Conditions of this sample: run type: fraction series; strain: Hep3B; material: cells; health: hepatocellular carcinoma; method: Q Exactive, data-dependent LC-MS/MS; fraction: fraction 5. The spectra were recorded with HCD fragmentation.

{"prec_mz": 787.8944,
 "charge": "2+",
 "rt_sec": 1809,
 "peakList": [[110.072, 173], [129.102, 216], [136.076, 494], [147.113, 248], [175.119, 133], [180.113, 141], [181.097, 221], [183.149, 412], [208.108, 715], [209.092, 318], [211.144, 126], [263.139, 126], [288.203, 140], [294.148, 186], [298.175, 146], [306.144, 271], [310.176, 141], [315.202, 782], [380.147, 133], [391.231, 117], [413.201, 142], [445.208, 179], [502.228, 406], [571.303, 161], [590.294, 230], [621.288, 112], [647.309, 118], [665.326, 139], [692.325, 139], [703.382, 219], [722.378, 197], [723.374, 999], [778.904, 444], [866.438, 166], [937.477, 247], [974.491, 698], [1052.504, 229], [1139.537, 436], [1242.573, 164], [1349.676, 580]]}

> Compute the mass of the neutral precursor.
First m/z − 1.00728, then × 2: 1573.774 Da.

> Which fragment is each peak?
y1 147.11; y3 315.20; y6 590.29; y7 703.38; y8 866.44; y9 937.48; y10 1052.50; y11 1139.54; y13 1349.68; y1-18 129.10; y3-17 298.18; b2-18 208.11; b2-17 209.09; b3-17 306.14; b6-17 621.29; b7-17 692.33; b12-18 1242.57; internal PL-28 183.15; internal PL 211.14; internal PLSD 413.20; imm(Y) 136.08

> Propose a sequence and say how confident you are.
1. QPPLSDAYLSGMPAK (confidence 0.99)